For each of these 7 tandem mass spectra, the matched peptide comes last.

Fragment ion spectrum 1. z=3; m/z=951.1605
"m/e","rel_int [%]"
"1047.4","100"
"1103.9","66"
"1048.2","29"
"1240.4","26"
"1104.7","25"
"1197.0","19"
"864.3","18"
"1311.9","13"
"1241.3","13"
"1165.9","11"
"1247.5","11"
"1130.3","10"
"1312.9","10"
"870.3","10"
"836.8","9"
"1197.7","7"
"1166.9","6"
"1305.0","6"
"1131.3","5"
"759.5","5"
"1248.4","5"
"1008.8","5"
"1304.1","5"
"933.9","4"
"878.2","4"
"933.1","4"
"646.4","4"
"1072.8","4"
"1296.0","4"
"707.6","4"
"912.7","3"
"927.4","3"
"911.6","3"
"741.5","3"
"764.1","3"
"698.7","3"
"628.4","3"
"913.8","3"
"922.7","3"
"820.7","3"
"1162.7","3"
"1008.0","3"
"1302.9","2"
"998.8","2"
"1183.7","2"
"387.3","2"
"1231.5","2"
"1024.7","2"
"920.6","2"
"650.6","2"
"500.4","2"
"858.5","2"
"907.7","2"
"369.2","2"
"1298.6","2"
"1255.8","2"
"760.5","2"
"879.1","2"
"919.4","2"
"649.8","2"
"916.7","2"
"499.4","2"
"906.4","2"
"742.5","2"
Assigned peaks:
y18^2	998.8
y19^2 +P	1047.4
y20^2 +L	1103.9
y21^2 +W	1197.0
y22^2 +S	1240.4
y23^2 +Q	1304.1
y23^3	870.3
b5	646.4
b6 +L	759.5
b8 +PA	927.4
b6 iso1	760.5
ID: IMQSWLPANEALLEMIVYHLPSPAK, very high, 99%
Theoretical neutral mass: 2850.4812 Da; Error: -7.6 ppm; Matched intensity: 47%; Source protein: Elongation factor Tu, chloroplastic (CHLRE_12g516200v5, A8JHX9)

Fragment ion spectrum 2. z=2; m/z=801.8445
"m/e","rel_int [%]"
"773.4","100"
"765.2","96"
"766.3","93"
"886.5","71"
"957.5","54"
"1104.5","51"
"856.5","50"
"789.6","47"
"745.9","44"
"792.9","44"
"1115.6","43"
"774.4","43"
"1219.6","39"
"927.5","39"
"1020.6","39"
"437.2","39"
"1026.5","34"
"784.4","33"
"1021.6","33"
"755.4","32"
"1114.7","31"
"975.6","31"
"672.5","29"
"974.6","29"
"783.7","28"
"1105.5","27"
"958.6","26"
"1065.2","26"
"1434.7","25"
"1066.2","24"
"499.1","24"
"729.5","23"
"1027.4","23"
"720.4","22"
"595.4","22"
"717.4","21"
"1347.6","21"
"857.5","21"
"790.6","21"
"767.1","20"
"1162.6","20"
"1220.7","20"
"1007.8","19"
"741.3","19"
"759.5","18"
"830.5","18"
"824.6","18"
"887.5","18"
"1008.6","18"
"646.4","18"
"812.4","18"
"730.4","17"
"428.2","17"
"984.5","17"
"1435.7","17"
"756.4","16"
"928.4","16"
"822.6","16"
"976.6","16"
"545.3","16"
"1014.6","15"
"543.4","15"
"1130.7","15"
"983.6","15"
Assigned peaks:
y6	773.4
y7 +L	886.5
y8 +A	957.5
y9 +F	1104.5
y10 +D	1219.6
y12 +GA	1347.6
y13 +S	1434.7
b7	646.4
b8 +A	717.4
b9 +L	830.5
b12 +GC(+57.02)D	1162.6
b9-18	812.4
precursor-18^2	792.9
y6 iso1	774.4
y8 iso1	958.6
y9 iso1	1105.5
y10 iso1	1220.7
y13 iso1	1435.7
ID: APSGADFALGC(+57.02)DYMK, very high, 99%
Theoretical neutral mass: 1601.6854 Da; Error: -6.8 ppm; Matched intensity: 33%; Source protein: Uncharacterized protein (CHLRE_14g616700v5, A0A2K3CXM6)

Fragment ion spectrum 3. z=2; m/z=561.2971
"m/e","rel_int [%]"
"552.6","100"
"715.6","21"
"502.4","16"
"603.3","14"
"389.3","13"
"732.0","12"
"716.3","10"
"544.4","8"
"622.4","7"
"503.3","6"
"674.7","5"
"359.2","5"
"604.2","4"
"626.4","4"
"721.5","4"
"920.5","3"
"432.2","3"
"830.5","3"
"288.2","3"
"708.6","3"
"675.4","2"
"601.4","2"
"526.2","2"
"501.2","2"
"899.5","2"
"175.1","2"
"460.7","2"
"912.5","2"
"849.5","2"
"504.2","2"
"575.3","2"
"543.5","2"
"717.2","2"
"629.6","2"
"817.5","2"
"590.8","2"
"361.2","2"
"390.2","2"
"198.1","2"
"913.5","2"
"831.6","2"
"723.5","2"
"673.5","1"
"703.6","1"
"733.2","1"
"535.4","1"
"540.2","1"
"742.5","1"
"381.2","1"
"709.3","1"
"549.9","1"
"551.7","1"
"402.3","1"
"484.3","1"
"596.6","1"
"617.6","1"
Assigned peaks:
y1 +R	175.1
y2 +L	288.2
y3 +T	389.3
y4 +L	502.4
y5 +V	601.4
y6 +N	715.6
y7 +D	830.5
b5-17	603.3
b6-17	716.3
precursor-18^2	552.6
b5-17 iso1	604.2
b6-17 iso1	717.2
y7 iso1	831.6
ID: QYDNVLTLR, very high, 99%
Theoretical neutral mass: 1120.5877 Da; Error: -7.1 ppm; Matched intensity: 63%; Source protein: NAD-dependent epimerase/dehydratase (EZY22, A2PZD2)

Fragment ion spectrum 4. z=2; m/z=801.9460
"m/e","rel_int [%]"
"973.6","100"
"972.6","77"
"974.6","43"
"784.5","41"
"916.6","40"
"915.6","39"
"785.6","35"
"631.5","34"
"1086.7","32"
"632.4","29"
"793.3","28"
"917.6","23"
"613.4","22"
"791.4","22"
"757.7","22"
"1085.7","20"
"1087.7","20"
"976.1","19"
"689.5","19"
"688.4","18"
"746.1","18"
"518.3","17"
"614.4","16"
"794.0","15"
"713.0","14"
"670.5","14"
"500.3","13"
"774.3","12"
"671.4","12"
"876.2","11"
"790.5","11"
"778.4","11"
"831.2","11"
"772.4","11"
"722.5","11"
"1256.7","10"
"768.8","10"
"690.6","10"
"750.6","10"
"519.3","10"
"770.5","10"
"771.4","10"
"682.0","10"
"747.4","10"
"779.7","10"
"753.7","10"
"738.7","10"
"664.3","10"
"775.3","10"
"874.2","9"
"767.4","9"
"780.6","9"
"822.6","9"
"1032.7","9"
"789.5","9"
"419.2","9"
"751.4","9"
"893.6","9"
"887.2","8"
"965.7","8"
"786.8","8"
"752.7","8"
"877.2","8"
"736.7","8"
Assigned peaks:
y8	915.6
y9 +G	972.6
y10 +L	1085.7
b4	419.2
b5 +V	518.3
b6 +L	631.5
b7 +G	688.4
b5-18	500.3
b6-18	613.4
b7-18	670.5
ID: TFVAVLGPLQDIMAK, high, 90%
Theoretical neutral mass: 1601.8851 Da; Error: -4.8 ppm; Matched intensity: 23%; Source protein: cGMP-dependent protein kinase (CHLRE_12g493250v5, A8JDQ7)

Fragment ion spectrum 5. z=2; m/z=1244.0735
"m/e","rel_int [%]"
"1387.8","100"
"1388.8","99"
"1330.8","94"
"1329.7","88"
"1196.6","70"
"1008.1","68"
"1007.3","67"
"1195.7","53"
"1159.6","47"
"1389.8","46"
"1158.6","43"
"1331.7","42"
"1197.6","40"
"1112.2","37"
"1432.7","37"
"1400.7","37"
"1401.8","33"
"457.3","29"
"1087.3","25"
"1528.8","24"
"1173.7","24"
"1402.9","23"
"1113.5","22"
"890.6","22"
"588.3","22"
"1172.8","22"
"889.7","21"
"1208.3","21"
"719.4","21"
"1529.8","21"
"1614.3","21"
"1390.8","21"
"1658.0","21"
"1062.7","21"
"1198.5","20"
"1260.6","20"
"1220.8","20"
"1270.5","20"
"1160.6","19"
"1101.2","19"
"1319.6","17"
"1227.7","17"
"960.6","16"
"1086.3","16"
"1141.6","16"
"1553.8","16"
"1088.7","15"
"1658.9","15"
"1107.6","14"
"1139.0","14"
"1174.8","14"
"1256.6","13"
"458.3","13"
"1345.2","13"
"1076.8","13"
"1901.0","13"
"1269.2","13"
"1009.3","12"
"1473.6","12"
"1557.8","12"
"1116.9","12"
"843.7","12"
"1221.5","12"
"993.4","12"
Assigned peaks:
y4	457.3
y5 +M	588.3
y6 +M	719.4
y9 +AGL	960.6
y13	1329.7
y14 +A	1400.7
y15 +Q	1528.8
y19^2	1007.3
b11	1158.6
y11-18	1113.5
b11-17	1141.6
y14 iso1	1401.8
y15 iso1	1529.8
ID: FGAAQPQMQQAPTGNAGLMMPNAR, high, 90%
Theoretical neutral mass: 2486.1617 Da; Error: -11.8 ppm; Matched intensity: 24%; Source protein: BZIP domain-containing protein (CHLRE_16g653300v5, A0A2K3CSZ7)

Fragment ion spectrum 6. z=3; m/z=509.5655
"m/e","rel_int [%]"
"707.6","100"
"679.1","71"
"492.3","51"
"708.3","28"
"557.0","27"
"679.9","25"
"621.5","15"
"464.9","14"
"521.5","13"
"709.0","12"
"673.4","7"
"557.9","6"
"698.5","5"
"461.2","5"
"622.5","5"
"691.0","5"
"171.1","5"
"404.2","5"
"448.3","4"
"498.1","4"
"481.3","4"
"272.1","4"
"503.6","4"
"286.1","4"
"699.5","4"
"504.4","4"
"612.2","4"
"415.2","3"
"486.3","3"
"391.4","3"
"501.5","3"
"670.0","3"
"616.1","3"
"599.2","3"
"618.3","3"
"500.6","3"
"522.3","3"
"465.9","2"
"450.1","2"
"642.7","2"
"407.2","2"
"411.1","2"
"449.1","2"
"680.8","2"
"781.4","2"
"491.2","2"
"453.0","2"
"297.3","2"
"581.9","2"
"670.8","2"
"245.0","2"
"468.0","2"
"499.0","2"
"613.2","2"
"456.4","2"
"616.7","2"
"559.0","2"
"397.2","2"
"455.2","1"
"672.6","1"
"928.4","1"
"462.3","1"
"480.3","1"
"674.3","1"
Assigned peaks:
y4	481.3
y5 +H	618.3
y6 +Y	781.4
y6^2	391.4
y7^2 +F	464.9
y8^2 +L	521.5
y9^2 +A	557.0
y10^2 +E	621.5
y11^2 +D	679.1
y12^2 +G	707.6
b2 +LG	171.1
b3 +D	286.1
b4 +E	415.2
b5 +A	486.3
b6 +L	599.2
b12^2	691.0
ID: LGDEALFYHSSC(+57.02)K, very high, 99%
Theoretical neutral mass: 1525.6871 Da; Error: -8.1 ppm; Matched intensity: 53%; Source protein: Thymocyte nuclear protein 1 (CHLRE_12g497650v5, A8JGL4)

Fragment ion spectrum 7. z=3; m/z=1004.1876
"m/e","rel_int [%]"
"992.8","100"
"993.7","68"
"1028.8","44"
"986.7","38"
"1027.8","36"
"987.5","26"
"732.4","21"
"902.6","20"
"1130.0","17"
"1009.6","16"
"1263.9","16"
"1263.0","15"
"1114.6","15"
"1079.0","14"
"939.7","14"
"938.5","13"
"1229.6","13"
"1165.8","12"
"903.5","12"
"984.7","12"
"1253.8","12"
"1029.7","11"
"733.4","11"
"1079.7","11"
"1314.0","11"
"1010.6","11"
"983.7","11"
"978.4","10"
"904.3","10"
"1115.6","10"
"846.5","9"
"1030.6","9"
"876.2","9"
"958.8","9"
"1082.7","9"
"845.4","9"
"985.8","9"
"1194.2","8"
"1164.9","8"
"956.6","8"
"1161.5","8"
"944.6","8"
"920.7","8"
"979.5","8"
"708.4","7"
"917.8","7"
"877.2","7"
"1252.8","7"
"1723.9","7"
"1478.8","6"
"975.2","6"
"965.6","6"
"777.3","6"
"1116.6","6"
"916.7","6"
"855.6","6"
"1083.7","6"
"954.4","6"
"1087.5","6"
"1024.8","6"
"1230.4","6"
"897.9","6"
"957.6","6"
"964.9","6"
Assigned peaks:
y6	732.4
y7 +I	845.4
y8 +G	902.6
y10 +MQ	1161.5
y18^2	992.8
y20^2 +TA	1079.0
y23^2 +AET	1229.6
b8	855.6
b9 +T	956.6
b10 +A	1027.8
y18-18^2	983.7
b9-18	938.5
b10-18	1009.6
b18-18^2	916.7
y6 iso1	733.4
y8 iso1	903.5
b9 iso1	957.6
b10-18 iso1	1010.6
ID: VLELVAETTAPPVTLDSLMQGINQDISR, high, 90%
Theoretical neutral mass: 3009.5693 Da; Error: -9.4 ppm; Matched intensity: 37%; Source protein: NAD(P)-binding domain-containing protein (CHLRE_06g269050v5, A0A2K3DN68)

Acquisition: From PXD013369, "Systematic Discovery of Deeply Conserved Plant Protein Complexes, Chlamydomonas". The biological source of the sample is Chlamydomonas reinhardtii. Sample conditions: run type: fraction series; strain: UTEX 2337 (cell wall-less); material: whole cells; extract: nuclear extract (CelLytic PN kit); method: size exclusion fractionation (BioSep-SEC-s4000), Orbitrap Fusion; fraction: 34. The proteins were cleaved with trypsin. Expect fragment mass errors of up to 0.5 m/z.